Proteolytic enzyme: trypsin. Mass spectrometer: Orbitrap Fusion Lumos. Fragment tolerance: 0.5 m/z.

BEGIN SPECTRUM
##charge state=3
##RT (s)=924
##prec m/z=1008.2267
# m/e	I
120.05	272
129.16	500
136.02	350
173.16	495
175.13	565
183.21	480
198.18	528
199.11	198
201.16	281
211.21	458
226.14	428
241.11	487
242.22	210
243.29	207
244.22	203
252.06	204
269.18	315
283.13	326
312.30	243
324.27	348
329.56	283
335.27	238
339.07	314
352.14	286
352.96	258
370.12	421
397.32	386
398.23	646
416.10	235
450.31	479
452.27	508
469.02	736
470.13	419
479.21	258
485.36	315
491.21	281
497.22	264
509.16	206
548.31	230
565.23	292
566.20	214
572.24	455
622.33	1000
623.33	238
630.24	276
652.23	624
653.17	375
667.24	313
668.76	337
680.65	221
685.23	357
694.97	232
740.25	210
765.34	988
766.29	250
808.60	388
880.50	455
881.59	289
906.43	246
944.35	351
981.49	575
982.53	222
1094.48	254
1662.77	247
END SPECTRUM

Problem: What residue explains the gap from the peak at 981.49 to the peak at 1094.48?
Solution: Between the peaks lies a gap of 112.99, matching leucine or isoleucine (L/I), for which the residue mass is 113.08.

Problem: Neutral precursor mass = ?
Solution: 3021.658 Da, found by subtracting 1.00728 from the m/z and multiplying the difference by 3.

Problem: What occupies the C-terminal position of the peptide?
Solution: Arginine, i.e. R.

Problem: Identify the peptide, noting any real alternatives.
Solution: SLQSVGLKPIIPQGSYFLITDISDFKR [high, 99%]

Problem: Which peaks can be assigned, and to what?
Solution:
- y6, 765.34
- y5, 652.23
- y8, 981.49
- y1, 175.13
- a2, 173.16
- y3, 450.31
- b6, 572.24
- y7, 880.50
- b7, 685.23
- y16^2, 944.35
- imm(Y), 136.02
- y4^2, 283.13
- y4, 565.23
- y7 M+1, 881.59
- b2, 201.16
- y8^2, 491.21
- imm(F), 120.05
- b5-H2O, 497.22
- y9, 1094.48
- y6 M+1, 766.29
- b4, 416.10
- y8 M+1, 982.53

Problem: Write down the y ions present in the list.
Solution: y1, y3, y4, y5, y6, y7, y8, y9 and y16.